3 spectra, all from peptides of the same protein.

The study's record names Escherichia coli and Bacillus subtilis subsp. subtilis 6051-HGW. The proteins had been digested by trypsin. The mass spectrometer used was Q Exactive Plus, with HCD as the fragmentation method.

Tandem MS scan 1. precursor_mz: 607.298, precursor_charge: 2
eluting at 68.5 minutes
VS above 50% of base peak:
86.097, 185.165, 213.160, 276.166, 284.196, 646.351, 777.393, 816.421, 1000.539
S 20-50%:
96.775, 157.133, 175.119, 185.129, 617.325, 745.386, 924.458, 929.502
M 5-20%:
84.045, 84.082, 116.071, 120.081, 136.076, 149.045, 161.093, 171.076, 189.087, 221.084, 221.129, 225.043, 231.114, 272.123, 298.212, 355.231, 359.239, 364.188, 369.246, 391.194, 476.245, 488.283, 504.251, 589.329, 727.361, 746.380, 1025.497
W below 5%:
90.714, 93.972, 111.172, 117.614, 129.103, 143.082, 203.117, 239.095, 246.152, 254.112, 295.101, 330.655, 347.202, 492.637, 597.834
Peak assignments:
mz,ion
175.119,y1
246.152,y2
347.202,y3
476.245,y4
589.329,y5
646.351,y6
777.393,y7
924.458,y8
1025.497,y9
189.087,b2
504.251,y9-H2O 2+
171.076,b2-H2O
272.123,b3-H2O
161.093,a2
84.045,immonium E-H2O
86.097,immonium L/I
120.081,immonium F
Top candidate: TSTFMGLETAR, probability 0.99

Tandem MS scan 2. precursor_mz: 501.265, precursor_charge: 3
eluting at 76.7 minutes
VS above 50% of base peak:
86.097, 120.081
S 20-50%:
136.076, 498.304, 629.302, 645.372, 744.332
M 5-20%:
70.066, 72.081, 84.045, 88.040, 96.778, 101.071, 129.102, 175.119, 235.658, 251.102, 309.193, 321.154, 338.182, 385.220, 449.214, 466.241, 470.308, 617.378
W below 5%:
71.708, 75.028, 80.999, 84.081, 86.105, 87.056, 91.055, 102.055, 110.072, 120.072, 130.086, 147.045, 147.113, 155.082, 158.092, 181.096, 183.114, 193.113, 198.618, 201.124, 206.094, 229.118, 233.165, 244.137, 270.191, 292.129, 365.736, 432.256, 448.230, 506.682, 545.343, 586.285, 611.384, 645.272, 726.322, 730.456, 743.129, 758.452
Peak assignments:
mz,ion
175.119,y1
338.182,y2
466.241,y3
629.302,y4
744.332,y5
270.191,b2
385.220,b3
193.113,b3 2+
498.304,b4
645.372,b5
758.452,b6
158.092,y1-NH3
321.154,y2-NH3
448.230,y3-H2O
449.214,y3-NH3
726.322,y5-H2O
470.308,a4
617.378,a5
730.456,a6
201.124,internal DI-CO
229.118,internal DI
292.129,internal YQ
84.045,immonium Q-NH3
86.097,immonium L/I
88.040,immonium D
101.071,immonium Q
120.081,immonium F
136.076,immonium Y
Top candidate: IRDIFLDYQYR, probability 0.99

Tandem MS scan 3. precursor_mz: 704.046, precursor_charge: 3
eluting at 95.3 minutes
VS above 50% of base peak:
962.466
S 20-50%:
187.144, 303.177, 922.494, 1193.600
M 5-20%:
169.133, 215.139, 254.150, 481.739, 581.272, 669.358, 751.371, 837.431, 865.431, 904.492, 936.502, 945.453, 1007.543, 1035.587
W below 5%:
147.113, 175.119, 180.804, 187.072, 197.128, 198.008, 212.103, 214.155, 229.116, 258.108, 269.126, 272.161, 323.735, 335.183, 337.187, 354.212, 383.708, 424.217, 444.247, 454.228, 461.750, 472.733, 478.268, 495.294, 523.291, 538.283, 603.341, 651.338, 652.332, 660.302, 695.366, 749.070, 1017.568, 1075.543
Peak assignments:
mz,ion
175.119,y1
303.177,y2
581.272,y4
751.371,y6
865.431,y7
962.466,y8
481.739,y8 2+
1075.543,y9
538.283,y9 2+
669.358,b6
922.494,b9
1035.587,b10
945.453,y8-NH3
472.733,y8-H2O 2+
424.217,b4-NH3
523.291,b5-NH3
651.338,b6-H2O
652.332,b6-NH3
904.492,b9-H2O
1017.568,b10-H2O
214.155,a2
169.133,internal PV-CO
197.128,internal PV
212.103,internal PN
229.116,internal VE
254.150,internal PVG
269.126,internal PNG
454.228,internal QVEP
660.302,internal PNGLYD
Top candidate: QIAQVEPVGLLPNGLYDQR, probability 0.99

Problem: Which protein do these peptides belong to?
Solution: Flagellar hook-associated protein 1 (flgK, P39810, Bacillus subtilis).

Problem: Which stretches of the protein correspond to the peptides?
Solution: TSTFMGLETAR (2-12), IRDIFLDYQYR (76-86), QIAQVEPVGLLPNGLYDQR (193-211).

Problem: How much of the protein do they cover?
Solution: 41 of its 507 residues (8%).